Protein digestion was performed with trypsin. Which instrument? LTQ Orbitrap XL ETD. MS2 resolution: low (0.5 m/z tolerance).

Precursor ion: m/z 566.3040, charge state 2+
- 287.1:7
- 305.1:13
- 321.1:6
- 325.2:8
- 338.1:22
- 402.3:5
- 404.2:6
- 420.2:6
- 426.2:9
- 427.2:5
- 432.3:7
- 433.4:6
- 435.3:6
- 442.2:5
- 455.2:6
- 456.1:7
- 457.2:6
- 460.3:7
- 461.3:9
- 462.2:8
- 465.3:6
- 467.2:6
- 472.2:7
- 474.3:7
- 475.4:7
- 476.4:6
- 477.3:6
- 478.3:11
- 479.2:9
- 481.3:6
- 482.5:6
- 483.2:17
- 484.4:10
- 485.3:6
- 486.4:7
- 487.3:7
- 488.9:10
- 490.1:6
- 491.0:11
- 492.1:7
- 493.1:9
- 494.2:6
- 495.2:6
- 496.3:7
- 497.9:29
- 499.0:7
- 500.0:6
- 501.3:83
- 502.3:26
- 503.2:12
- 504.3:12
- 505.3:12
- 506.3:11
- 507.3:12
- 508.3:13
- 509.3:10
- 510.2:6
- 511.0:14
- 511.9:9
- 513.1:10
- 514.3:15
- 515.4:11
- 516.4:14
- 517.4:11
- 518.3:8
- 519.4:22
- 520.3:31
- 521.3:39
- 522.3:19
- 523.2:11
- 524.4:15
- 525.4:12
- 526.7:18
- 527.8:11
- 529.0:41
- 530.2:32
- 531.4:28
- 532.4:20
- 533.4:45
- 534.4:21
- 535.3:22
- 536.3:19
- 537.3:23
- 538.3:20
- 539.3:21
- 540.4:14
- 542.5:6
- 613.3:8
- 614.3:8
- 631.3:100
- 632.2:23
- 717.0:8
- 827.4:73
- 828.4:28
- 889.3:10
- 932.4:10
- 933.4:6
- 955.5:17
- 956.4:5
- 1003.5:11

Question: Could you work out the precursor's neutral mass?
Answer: Neutral mass = 2 × (m/z − 1.00728) = 1130.593 Da.

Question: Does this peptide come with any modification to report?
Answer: The answer is no.

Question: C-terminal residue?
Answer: G, that is, glycine.

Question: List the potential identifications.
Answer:
1. KAASSADPVKTG: confident, 99%

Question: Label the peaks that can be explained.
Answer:
287.1	y3-H2O
305.1	y3
404.2	y4
483.2	y5-H2O
501.3	y5
502.3	y5 M+1
516.4	b6
529.0	b11^2
613.3	b7-H2O
614.3	b7-NH3
631.3	b7
632.2	b7 M+1
827.4	b9
828.4	b9 M+1
932.4	y10
933.4	y10 M+1
955.5	b10
956.4	b10 M+1
1003.5	y11

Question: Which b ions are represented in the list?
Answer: b6, b7, b9, b10 and b11.

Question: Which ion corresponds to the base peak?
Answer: m/z 631.3 corresponds to b7, i.e. the first 7 residues (KAASSAD), charge 1+.

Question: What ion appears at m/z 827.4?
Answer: You are looking at b9 at m/z 827.4, which corresponds to the first 9 residues (KAASSADPV), charge 1+.